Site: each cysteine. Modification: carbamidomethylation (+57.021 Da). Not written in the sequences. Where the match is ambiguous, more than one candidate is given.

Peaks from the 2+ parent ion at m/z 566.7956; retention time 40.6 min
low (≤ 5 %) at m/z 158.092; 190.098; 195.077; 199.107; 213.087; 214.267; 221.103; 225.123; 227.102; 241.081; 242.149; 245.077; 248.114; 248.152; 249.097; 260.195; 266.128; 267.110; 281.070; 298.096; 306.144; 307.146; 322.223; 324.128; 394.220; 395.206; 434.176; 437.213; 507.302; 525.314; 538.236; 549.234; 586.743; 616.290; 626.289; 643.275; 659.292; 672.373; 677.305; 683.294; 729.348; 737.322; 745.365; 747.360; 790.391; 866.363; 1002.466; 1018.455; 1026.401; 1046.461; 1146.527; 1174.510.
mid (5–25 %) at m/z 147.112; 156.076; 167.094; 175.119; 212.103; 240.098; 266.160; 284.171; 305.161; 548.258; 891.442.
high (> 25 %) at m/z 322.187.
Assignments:
| m/z | ion |
|---|---|
| 147.112 | y1 +K |
| 548.258 | y5 |
| 677.305 | y6 +E |
| 790.391 | y7 +L |
| 891.442 | y8 +T |
| 242.149 | b2 +LQ |
| 266.128 | y5-NH3^2 |
| 659.292 | y6-H2O |
| 437.213 | y8-H2O^2 |
| 1002.466 | y9-NH3 |
| 225.123 | b2-NH3 |
Best candidate: LQTLEGENTK, 90%
Elemental formula: C47H81N13O19 | Monoisotopic mass: 1131.5772 Da | Intensity explained: 15% | Protein match: FYVE and coiled-coil domain-containing protein 1 (Fyco1, D3Z9D2) | Protein positions: 397-406 | Species: Rattus norvegicus | Neutral mass: 1131.577 Da | Order not shown by the fragments: L1-Q2, G6-T9

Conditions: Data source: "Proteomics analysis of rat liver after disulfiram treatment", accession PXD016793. The sample analysed here came from Rattus norvegicus. The sample: strain: Sprague-Dawley; material: liver; treatment: none (standard diet alone); dose: 0 mg/kg body weight; medium: standard diet; time: 12 weeks. Enzyme used for proteolysis: trypsin. The mass spectrometer used was Q Exactive, with HCD as the fragmentation method.